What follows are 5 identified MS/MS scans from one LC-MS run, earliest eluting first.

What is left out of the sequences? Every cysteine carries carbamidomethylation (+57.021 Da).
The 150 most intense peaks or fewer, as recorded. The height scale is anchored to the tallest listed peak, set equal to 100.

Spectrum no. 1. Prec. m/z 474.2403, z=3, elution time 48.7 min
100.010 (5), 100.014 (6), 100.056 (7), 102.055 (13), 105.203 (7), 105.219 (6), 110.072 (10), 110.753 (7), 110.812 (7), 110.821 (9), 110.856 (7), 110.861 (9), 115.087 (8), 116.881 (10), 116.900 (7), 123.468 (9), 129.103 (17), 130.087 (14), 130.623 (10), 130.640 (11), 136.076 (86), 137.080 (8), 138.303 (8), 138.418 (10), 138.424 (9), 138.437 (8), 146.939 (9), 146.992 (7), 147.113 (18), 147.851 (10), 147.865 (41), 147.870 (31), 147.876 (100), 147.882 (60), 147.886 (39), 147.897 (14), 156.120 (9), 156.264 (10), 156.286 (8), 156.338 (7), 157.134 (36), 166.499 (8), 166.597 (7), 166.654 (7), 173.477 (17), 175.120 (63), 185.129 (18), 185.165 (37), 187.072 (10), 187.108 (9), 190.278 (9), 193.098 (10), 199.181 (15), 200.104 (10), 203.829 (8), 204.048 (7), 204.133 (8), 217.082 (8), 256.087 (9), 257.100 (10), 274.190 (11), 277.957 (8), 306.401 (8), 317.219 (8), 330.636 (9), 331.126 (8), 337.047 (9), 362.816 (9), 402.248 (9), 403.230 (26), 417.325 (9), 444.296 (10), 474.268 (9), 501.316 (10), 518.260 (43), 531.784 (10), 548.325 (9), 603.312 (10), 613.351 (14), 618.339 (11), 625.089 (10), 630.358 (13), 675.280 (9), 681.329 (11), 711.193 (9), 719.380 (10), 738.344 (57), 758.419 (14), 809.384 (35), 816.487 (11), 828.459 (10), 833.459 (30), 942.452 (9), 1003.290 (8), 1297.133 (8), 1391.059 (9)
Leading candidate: IVGAAAEAGYDLDR (prob. 0.90)
Modified residues: none; Error: -0.2 ppm; Bond coverage: 6 of 13; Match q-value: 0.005
Fragment annotation: 102.055: immonium E | 136.076: immonium Y | 137.080: immonium Y M+1 | 175.120: y1 | 185.165: a2 | 200.104: internal-GAA | 403.230: y3 | 518.260: y4 | 681.329: y5 | 738.344: y6 | 809.384: y7
Further peaks fit a co-eluting peptide: KCEQELEVQVR [z=3] - 274.190: y2 | 402.248: y3 | 501.316: y4 | 630.358: y5 | 675.280: b5

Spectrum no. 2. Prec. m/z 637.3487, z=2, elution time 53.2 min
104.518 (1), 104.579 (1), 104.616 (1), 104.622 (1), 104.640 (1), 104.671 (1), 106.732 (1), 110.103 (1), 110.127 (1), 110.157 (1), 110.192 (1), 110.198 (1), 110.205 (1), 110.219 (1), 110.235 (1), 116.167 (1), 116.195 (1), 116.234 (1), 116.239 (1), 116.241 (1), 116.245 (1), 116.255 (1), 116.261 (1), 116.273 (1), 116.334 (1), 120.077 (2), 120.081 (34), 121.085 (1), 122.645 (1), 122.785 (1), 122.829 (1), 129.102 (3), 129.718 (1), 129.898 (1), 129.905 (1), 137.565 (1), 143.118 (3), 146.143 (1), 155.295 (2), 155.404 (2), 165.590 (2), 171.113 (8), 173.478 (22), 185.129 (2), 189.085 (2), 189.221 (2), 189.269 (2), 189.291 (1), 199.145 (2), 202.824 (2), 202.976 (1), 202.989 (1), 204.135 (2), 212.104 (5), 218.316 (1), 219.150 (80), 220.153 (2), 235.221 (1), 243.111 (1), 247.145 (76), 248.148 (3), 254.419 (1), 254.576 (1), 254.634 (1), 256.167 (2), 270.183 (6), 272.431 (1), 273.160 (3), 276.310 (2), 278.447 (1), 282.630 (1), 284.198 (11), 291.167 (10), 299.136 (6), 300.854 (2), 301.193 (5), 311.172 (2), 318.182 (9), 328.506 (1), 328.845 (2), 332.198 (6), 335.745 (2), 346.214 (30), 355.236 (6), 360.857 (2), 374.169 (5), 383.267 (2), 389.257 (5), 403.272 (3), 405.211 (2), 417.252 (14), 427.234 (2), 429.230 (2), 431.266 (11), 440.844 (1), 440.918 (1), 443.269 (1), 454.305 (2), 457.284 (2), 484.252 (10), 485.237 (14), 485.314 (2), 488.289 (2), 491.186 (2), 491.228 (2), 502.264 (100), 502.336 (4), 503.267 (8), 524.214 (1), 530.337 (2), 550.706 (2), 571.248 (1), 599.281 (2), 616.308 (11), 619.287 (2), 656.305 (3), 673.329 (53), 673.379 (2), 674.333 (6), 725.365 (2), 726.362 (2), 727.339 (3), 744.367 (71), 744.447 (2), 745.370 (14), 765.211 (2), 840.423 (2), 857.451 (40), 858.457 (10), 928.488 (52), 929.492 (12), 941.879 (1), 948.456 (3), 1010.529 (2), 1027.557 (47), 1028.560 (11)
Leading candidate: FVVALAGNPNSGK (prob. 0.99)
Modified residues: none; Error: +0.2 ppm; Bond coverage: 10 of 12; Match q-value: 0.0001
Fragment annotation: 120.081: immonium F | 121.085: immonium F M+1 | 129.102: y1-H2O | 143.118: internal-VA-CO | 171.113: internal-VA | 185.129: internal-AL | 199.145: internal-VV | 204.135: y2 | 212.104: internal-NP | 219.150: a2 | 220.153: a2 M+1 | 243.111: internal-AGN | 247.145: b2 | 248.148: b2 M+1 | 256.167: internal-ALA | 270.183: internal-VVA | 273.160: y3-H2O | 284.198: internal-VAL | 291.167: y3 | 299.136: internal-PNS | 346.214: b3 | 355.236: internal-VALA | 383.267: internal-VVAL | 389.257: a4 | 405.211: y4 | 417.252: b4 | 429.230: y9(2+) | 484.252: y5-H2O | 485.237: y5-NH3 | 502.264: y5 | 503.267: y5 M+1 | 530.337: b5 | 599.281: y6-NH3 | 616.308: y6 | 656.305: y7-NH3 | 673.329: y7 | 674.333: y7 M+1 | 726.362: y8-H2O | 727.339: y8-NH3 | 744.367: y8 | 745.370: y8 M+1 | 840.423: y9-NH3 | 857.451: y9 | 858.457: y9 M+1 | 928.488: y10 | 929.492: y10 M+1 | 1010.529: y11-NH3 | 1027.557: y11 | 1028.560: y11 M+1

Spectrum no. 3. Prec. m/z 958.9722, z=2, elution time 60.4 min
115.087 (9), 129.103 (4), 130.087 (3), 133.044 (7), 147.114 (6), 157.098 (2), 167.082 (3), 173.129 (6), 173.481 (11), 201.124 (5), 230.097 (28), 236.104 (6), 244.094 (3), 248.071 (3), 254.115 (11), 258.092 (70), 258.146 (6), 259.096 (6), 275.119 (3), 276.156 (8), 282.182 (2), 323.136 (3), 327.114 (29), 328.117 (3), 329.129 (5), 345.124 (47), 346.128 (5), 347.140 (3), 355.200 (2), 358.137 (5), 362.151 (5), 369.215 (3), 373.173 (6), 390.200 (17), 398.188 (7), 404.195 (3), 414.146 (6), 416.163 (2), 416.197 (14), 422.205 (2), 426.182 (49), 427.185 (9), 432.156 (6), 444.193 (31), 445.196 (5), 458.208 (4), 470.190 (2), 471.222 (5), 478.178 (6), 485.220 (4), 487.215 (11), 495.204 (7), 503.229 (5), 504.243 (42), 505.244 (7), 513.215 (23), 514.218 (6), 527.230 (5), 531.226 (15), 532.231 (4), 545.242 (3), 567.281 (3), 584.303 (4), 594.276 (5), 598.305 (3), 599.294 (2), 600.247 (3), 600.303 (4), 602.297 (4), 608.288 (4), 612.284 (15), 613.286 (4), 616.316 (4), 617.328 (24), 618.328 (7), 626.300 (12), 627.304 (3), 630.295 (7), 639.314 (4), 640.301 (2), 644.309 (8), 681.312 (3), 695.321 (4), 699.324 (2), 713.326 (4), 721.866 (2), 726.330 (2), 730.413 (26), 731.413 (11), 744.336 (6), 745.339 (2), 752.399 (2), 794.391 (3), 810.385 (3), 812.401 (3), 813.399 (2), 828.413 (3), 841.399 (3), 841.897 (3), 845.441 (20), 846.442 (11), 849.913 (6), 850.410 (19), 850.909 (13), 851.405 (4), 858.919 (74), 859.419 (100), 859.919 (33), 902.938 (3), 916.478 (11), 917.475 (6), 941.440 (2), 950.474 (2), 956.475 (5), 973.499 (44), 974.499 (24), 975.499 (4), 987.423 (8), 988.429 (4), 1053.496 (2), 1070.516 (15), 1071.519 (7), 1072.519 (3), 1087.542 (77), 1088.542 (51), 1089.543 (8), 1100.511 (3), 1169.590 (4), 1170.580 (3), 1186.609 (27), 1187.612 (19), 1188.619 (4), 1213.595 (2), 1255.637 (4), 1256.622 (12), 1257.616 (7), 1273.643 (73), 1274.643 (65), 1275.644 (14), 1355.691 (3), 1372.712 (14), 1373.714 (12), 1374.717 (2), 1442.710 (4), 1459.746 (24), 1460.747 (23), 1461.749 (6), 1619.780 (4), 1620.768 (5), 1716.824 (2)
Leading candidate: LSPCSVSVNGADLLNNEK (prob. 0.99)
Modified residues: only the fixed ones; Error: -0.6 ppm; Bond coverage: 16 of 17; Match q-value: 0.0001
Fragment annotation: 129.103: y1-H2O | 130.087: y1-NH3 | 133.044: immonium C(cam) | 147.114: y1 | 173.129: a2 | 201.124: b2 | 230.097: internal-PC-CO | 244.094: internal-NE | 248.071: internal-CS | 258.092: internal-PC | 258.146: y2-H2O | 259.096: internal-PC M+1 | 276.156: y2 | 327.114: internal-SPC-H2O | 328.117: internal-SPC-H2O M+1 | 329.129: internal-CSV-H2O | 345.124: internal-SPC | 346.128: internal-SPC M+1 | 347.140: internal-CSV | 358.137: internal-NNE | 373.173: y3-NH3 | 390.200: y3 | 432.156: internal-SPCS | 444.193: internal-PCSV | 445.196: internal-PCSV M+1 | 458.208: b4 | 471.222: internal-LNNE | 487.215: y4-NH3 | 504.243: y4 | 505.244: y4 M+1 | 527.230: b5-H2O | 531.226: internal-PCSVS | 532.231: internal-PCSVS M+1 | 545.242: b5 | 600.303: y5-NH3 | 616.316: a6 | 617.328: y5 | 618.328: y5 M+1 | 626.300: b6-H2O | 627.304: b6-H2O M+1 | 630.295: internal-PCSVSV | 644.309: b6 | 713.326: b7-H2O | 721.866: y14-NH3(2+) | 730.413: y6 | 731.413: y6 M+1 | 810.385: y15(2+) | 812.401: b8-H2O | 813.399: b8-H2O M+1 | 828.413: y7-NH3 | 845.441: y7 | 846.442: y7 M+1 | 849.913: y16-H2O(2+) | 850.410: y16-NH3(2+) | 850.909: y16-NH3(2+) M+1 | 851.405: y16-NH3(2+) M+2 | 858.919: y16(2+) | 859.419: y16(2+) M+1 | 859.919: y16(2+) M+2 | 916.478: y8 | 917.475: y8 M+1 | 956.475: y9-NH3 | 973.499: y9 | 974.499: y9 M+1 | 975.499: y9 M+2 | 1070.516: y10-NH3 | 1071.519: y10-NH3 M+1 | 1072.519: y10-NH3 M+2 | 1087.542: y10 | 1088.542: y10 M+1 | 1089.543: y10 M+2 | 1169.590: y11-NH3 | 1186.609: y11 | 1187.612: y11 M+1 | 1188.619: y11 M+2 | 1255.637: y12-H2O | 1256.622: y12-NH3 | 1257.616: y12-NH3 M+1 | 1273.643: y12 | 1274.643: y12 M+1 | 1275.644: y12 M+2 | 1355.691: y13-NH3 | 1372.712: y13 | 1373.714: y13 M+1 | 1374.717: y13 M+2 | 1442.710: y14-NH3 | 1459.746: y14 | 1460.747: y14 M+1 | 1461.749: y14 M+2 | 1619.780: y15 | 1716.824: y16

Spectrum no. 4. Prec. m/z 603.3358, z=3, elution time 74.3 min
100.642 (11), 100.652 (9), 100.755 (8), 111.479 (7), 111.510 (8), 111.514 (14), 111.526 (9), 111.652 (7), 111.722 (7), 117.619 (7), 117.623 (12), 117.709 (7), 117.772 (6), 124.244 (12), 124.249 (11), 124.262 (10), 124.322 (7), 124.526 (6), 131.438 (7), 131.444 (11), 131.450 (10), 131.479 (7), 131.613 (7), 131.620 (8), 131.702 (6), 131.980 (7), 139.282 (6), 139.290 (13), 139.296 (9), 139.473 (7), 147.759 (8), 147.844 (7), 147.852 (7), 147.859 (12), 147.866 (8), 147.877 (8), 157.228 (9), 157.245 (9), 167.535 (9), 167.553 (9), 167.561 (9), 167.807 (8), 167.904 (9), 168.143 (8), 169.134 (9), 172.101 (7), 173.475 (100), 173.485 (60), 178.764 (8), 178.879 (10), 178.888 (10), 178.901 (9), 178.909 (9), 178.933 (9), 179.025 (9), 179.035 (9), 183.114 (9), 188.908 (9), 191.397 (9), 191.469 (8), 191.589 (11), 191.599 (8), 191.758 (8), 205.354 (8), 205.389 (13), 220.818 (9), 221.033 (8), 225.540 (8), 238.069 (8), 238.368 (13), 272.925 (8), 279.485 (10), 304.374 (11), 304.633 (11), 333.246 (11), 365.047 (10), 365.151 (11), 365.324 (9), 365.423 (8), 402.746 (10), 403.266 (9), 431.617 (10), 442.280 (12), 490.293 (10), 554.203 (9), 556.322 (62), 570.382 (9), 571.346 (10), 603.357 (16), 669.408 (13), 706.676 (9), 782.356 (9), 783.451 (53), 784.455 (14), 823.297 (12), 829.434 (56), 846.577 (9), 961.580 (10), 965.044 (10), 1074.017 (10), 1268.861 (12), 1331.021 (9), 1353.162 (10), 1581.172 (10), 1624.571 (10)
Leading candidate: KSEILEEPVNLNAPVR (prob. 0.90)
Modified residues: none; Error: +0.9 ppm; Bond coverage: 6 of 15; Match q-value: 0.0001
Fragment annotation: 442.280: y4 | 490.293: y9(2+) | 556.322: y5 | 571.346: b5 | 669.408: y6 | 783.451: y7 | 784.455: y7 M+1 | 829.434: b7

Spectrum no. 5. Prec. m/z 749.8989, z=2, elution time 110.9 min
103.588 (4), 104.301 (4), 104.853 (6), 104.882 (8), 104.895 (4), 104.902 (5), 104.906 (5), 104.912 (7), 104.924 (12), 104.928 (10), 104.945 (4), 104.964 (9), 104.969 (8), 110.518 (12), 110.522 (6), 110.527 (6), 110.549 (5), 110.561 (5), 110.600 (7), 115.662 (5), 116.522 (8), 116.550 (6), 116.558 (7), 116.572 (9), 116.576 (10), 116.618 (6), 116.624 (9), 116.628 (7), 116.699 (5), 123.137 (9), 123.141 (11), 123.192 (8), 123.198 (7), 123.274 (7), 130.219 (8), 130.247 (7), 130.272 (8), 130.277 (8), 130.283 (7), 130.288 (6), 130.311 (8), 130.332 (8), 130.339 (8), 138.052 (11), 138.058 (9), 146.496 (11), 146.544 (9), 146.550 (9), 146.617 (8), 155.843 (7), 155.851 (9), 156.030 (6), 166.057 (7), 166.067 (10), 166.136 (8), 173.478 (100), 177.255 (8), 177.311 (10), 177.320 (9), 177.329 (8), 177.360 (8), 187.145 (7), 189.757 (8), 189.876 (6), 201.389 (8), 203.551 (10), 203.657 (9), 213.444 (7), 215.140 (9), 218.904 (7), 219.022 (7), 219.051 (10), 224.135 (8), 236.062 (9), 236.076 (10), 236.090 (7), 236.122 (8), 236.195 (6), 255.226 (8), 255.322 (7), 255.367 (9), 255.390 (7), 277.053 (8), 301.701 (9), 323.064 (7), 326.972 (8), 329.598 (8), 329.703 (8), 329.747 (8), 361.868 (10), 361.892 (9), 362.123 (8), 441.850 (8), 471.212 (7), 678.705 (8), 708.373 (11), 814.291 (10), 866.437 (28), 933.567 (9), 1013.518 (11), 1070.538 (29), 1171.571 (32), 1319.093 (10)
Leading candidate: LTLTGFGTFAVESR (prob. 0.90)
Modified residues: none; Error: +0.3 ppm; Bond coverage: 6 of 13; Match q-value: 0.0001
Fragment annotation: 187.145: a2 | 215.140: b2 | 708.373: y6 | 866.437: y8 | 1013.518: y9 | 1070.538: y10 | 1171.571: y11

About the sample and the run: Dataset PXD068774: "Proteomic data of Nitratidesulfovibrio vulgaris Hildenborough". Species of origin: Nitratidesulfovibrio vulgaris str. Hildenborough. Cell pellets freeze-thaw lysed, deoxycholate, DTT/IAA, in-solution trypsin digestion, BSA spike, C18 ziptip desalting; nanoLC C18 120-min gradient, Orbitrap Fusion positive mode, CID MS2 in ion trap, label-free. The sample: strain: Hildenborough DSM 644; material: whole cell pellet; treatment: no sulfamethoxazole; dose: 0 µM; medium: hydrogen, acetate, sulfate; time: day 31, late stationary phase; extract: tryptic digest of crude extract. Digested with trypsin. The instrument was Orbitrap Fusion, and the fragmentation method was HCD.